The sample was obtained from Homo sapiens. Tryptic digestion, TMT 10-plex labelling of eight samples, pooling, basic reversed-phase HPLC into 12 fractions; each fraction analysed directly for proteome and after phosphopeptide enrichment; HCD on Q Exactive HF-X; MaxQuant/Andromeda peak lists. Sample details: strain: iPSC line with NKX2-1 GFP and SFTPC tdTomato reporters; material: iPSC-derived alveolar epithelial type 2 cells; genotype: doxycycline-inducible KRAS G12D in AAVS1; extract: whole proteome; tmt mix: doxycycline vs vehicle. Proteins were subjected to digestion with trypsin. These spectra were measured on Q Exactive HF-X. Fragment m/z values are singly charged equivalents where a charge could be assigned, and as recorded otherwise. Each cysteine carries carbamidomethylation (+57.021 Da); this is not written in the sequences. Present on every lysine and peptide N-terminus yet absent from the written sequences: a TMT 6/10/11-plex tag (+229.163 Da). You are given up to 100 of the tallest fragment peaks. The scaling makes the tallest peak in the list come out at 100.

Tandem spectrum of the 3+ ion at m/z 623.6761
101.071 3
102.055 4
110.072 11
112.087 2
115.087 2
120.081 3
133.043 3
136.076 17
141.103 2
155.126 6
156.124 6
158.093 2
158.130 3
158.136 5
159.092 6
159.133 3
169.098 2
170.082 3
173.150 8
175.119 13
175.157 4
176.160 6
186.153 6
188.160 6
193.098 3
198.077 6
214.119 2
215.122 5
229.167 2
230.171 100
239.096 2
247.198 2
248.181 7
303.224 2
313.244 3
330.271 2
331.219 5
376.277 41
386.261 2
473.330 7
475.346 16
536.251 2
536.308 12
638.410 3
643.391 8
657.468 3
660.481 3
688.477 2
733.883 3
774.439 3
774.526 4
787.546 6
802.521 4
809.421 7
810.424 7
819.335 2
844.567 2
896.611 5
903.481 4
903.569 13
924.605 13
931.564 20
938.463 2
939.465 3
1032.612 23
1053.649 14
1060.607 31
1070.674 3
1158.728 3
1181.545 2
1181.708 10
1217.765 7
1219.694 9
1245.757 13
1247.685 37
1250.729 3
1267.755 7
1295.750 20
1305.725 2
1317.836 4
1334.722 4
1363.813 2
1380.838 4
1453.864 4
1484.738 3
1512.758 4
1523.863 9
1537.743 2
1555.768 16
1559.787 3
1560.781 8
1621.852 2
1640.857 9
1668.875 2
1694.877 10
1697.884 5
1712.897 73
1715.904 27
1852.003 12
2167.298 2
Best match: TKNEEWSCK [99%]
PTMs: only the fixed ones; Precursor mass error: -0.3 ppm; Explained intensity: 34%; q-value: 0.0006; Source protein: Oxysterol-binding protein-related protein 8 (OSBPL8, Q9BZF1); Location: 722-730; Species: Homo sapiens; Residues the ladder does not order: W6-S7
Assigned peaks:
230.171 cleaved tag
376.277 y1
1060.607 b5
1032.612 a5
931.564 b4
903.569 a4
536.308 y2
810.424 y4 iso1
809.421 y4
159.092 W immonium
331.219 b1
102.055 E immonium
774.526 a3
802.521 b3
660.481 a2
133.043 C(cam) immonium
688.477 b2
1181.545 y7
303.224 a1
938.463 y5